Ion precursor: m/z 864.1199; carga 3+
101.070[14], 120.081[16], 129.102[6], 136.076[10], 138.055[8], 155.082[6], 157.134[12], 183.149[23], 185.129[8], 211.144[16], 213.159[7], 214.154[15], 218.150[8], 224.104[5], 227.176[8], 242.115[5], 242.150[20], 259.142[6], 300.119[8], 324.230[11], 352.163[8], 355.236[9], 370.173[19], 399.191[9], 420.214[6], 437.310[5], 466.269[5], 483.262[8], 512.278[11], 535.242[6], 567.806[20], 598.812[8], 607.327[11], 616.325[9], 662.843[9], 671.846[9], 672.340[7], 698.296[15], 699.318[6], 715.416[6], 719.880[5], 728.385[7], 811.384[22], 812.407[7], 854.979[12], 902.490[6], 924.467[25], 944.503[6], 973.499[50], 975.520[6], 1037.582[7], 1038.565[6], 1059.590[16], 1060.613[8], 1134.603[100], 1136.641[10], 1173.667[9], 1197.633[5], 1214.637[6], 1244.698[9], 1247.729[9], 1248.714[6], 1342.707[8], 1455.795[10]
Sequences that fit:
1. SPDVLKDFAPGSQLPILLYDSDAK picked at isotope +1	90%
PTMs: none; Molecular formula: C118H185N27O38; Share of listed intensity explained: 66%; Taxon: Homo sapiens; Measured neutral mass: 2589.338 Da (M+1 peak); Order not fixed by the main ion series: S1-D3, K6-A9, P10-Q13, P15-I16, S21-D22, A23-K24
Fragment ions:
y2	218.150
y4	420.214
y5	535.242
y6	698.296
y7	811.384
y8	924.467
y10	1134.603
y10^2+	567.806
b3	300.119
b4	399.191
b5	512.278
b9	973.499
b13^2+	671.846
b14^2+	728.385
y1-H2O	129.102
b12-H2O^2+	598.812
b13-H2O^2+	662.843
internal-PG	155.082
internal-LP-CO	183.149
internal-LP	211.144
internal-VL	213.159
internal-QL-CO	214.154
internal-PGS-H2O	224.104
internal-IL	227.176
internal-PGS	242.115
internal-QL	242.150
internal-LPI	324.230
internal-PGSQ	370.173
internal-LPIL	437.310
immonium Q	101.070
immonium F	120.081
immonium Y	136.076

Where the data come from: Biological source: Homo sapiens. The digesting enzyme was trypsin. Fragmentation: HCD.